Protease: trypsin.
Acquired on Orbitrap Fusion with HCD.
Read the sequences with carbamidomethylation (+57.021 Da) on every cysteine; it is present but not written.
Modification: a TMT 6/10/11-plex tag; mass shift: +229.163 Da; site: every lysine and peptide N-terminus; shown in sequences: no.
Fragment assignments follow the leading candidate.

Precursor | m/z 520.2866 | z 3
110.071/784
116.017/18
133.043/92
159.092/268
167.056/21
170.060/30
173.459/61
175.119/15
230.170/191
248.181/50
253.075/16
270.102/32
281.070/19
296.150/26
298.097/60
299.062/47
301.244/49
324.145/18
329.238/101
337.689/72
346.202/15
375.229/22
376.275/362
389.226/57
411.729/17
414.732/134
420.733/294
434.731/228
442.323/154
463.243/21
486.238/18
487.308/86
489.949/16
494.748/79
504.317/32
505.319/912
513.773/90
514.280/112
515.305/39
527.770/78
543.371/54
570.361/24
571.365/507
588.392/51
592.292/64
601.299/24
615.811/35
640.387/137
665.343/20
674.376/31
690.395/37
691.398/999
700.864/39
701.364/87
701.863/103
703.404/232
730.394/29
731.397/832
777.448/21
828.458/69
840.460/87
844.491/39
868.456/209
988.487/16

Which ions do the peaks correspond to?
376.28 -> y1; 505.32 -> y2; 691.40 -> y3; 346.20 -> y3^2; 828.46 -> y4; 414.73 -> y4^2; 988.49 -> y5; 494.75 -> y5^2; 615.81 -> y7^2; 329.24 -> b1; 442.32 -> b2; 571.37 -> b3; 731.40 -> b4; 868.46 -> b5; 434.73 -> b5^2; 527.77 -> b6^2; 592.29 -> b7^2; 487.31 -> y2-H2O; 674.38 -> y3-NH3; 337.69 -> y3-NH3^2; 486.24 -> y5-NH3^2; 301.24 -> a1; 543.37 -> a3; 703.40 -> a4; 840.46 -> a5; 514.28 -> parent-H2O^3; 270.10 -> CH-CO internal; 296.15 -> HW-CO internal; 298.10 -> CH internal; 324.15 -> HW internal; 110.07 -> imm H; 133.04 -> imm C(cam); 159.09 -> imm W; 230.17 -> intact tag

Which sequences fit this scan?
VLECHWEK (0.99)

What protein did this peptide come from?
Epididymal secretory protein E3-alpha (EDDM3A, Q14507), residues 102 to 109.

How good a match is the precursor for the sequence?
Taking 520.2866 as the calculated m/z, the error equals 0.0 ppm.